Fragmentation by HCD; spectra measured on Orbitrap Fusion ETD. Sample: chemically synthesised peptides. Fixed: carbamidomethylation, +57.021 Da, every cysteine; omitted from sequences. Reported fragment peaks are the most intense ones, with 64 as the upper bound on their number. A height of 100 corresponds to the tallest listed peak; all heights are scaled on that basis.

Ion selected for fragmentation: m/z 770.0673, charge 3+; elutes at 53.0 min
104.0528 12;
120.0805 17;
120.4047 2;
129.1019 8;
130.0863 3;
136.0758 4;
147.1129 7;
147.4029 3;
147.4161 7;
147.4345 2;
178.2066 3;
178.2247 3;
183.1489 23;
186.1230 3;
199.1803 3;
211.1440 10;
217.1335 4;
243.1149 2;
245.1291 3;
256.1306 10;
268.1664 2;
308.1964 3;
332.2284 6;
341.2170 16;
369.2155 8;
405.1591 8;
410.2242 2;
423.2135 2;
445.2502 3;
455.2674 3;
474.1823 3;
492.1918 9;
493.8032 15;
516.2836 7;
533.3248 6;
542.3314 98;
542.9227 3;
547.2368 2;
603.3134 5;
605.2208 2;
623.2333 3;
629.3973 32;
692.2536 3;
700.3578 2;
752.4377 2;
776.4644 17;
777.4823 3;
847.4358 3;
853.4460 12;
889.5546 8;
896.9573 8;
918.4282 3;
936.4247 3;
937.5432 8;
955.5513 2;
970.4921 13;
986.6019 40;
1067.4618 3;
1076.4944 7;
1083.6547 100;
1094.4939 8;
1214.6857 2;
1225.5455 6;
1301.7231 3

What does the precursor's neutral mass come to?
2307.180 Da, from (m/z − 1.00728) × 3.

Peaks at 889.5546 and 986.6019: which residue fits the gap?
Gap 97.0473: proline (P), residue mass 97.0528.

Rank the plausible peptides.
GPTIFSPFCSMPPLFPTVGKK
Est. probability: 99%
Alternative assignments: n/a

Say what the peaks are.
m/z 147.11: y1
m/z 332.23: y3
m/z 629.40: y6
m/z 776.46: y7
m/z 889.55: y8
m/z 986.60: y9
m/z 493.80: y9²⁺
m/z 1083.65: y10
m/z 542.33: y10²⁺
m/z 1214.69: y11
m/z 1301.72: y12
m/z 853.45: y15²⁺
m/z 896.96: y16²⁺
m/z 970.49: y17²⁺
m/z 256.13: b3
m/z 369.22: b4
m/z 516.28: b5
m/z 603.31: b6
m/z 700.36: b7
m/z 847.44: b8
m/z 1094.49: b10
m/z 1225.55: b11
m/z 129.10: y1-H2O
m/z 130.09: y1-NH3
m/z 533.32: y10-H2O²⁺
m/z 1076.49: b10-H2O
m/z 341.22: a4
m/z 183.15: PL-CO internal
m/z 186.12: GK internal
m/z 211.14: PL internal
m/z 217.13: PF-CO internal
m/z 245.13: PF internal
m/z 308.20: PPL internal
m/z 405.16: PFC internal
m/z 445.25: IFSP internal
m/z 455.27: PPLF internal
m/z 492.19: SPFC internal
m/z 623.23: PFCSM internal
m/z 104.05: immonium M
m/z 120.08: immonium F